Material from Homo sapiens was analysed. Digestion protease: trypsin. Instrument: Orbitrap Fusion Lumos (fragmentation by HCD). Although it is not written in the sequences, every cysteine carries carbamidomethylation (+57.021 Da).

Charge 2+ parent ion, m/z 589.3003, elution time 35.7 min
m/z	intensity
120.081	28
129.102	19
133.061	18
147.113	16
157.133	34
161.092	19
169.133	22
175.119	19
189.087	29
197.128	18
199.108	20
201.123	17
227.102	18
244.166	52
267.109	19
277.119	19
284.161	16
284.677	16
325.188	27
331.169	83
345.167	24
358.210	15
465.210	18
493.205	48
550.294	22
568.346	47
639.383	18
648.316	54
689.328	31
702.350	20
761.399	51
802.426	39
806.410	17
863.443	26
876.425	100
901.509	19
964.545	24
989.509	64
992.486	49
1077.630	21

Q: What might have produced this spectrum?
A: STLDINEMVR
Match confidence: 99%

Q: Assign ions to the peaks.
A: 175.119 y1+, 648.316 y5+, 761.399 y6+, 876.425 y7+, 989.509 y8+, 189.087 b2+, 284.161 b3-H2O+, 161.092 a2+